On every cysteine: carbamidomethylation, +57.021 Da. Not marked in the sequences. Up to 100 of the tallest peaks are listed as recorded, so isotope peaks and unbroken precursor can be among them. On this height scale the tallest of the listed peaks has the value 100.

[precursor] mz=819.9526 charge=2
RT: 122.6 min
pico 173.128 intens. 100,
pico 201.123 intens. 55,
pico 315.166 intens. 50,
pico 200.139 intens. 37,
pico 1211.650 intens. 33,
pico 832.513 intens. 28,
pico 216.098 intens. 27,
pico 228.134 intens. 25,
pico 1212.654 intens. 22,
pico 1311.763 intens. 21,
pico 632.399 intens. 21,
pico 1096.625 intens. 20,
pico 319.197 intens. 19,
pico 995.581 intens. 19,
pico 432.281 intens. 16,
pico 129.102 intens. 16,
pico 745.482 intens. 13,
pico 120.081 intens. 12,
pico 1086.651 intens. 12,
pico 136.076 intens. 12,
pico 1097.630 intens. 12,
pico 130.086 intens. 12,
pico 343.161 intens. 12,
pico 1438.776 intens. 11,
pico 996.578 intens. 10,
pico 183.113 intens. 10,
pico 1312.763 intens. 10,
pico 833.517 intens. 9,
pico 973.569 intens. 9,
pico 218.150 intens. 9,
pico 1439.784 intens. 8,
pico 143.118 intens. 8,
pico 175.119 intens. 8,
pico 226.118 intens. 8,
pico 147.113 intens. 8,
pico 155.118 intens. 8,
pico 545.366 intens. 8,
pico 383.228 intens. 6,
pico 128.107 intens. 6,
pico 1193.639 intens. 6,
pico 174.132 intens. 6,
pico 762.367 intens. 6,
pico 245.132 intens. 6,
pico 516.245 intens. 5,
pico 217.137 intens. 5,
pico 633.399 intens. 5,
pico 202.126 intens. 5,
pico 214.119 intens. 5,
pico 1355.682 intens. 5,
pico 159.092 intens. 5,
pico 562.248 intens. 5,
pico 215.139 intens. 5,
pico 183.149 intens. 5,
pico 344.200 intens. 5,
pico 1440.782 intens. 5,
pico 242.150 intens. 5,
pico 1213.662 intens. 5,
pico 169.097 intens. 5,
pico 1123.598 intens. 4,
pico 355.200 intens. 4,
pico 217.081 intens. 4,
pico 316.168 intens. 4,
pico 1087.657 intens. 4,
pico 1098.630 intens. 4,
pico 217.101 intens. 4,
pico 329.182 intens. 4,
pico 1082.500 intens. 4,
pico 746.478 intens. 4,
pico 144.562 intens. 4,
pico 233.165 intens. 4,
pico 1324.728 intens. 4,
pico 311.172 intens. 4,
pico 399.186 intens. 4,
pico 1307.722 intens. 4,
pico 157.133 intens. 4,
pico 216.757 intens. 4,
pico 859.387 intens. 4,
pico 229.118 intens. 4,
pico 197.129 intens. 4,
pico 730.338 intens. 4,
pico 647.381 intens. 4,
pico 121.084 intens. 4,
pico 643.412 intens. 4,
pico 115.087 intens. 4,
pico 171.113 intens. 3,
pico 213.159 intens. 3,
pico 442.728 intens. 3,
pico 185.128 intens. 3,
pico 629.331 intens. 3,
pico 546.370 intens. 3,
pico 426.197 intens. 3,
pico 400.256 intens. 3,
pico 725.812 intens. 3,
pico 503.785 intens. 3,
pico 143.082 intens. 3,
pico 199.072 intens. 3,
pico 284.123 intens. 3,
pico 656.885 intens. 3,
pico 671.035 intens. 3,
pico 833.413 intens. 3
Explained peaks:
ion	m/z
y1+	147.11
y2+	218.15
y3+	319.20
y4+	432.28
y5+	545.37
y6+	632.40
y7+	745.48
y8+	832.51
y9+	995.58
y10+	1096.63
y11+	1211.65
y12+	1324.73
y13+	1438.78
b2+	201.12
b3+	315.17
y1-H2O+	129.10
y1-NH3+	130.09
y2-H2O+	200.14
y11-H2O+	1193.64
b2-H2O+	183.11
a2+	173.13
int. LT-H2O	197.13
int. DT-H2O	199.07
int. VN	214.12
int. LT	215.14
int. DT	217.08
int. NL	228.13
int. LD	229.12
int. NLD	343.16
imm. Y	136.08
a2+ 13C	174.13
b2+ 13C	202.13
b3+ 13C	316.17
y5+ 13C	546.37
y6+ 13C	633.40
y8+ 13C	833.52
y9+ 13C	996.58
y10+ 13C	1097.63
y10+ 13C2	1098.63
y11+ 13C	1212.65
y11+ 13C2	1213.66
y13+ 13C	1439.78
y13+ 13C2	1440.78
Top hit: TVNLDTYSLSLLTAK
Estimated probability: 99%
Close rivals: none
PTMs: none
Chemical formula: C73H123N17O25
Error: +1.9 ppm
Source protein: Drebrin (si:dkey-40c11.2, A0A8P4FXH0)
Taxon: Dicentrarchus labrax
Neutral mass: 1637.891 Da
Another precursor seems to contribute: SQIPQITQTLEILR (2+, m/z 820.47): y1+ 175.12, b2+ 216.10, b3+ 329.18, y5+ 643.41, y8+ 973.57, y9+ 1086.65, y11+ 1311.76

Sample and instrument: Sample species: Dicentrarchus labrax. Recorded for this sample: material: liver; time: 85 days of feeding. Protein cleavage by trypsin. For these measurements the instrument was Q Exactive.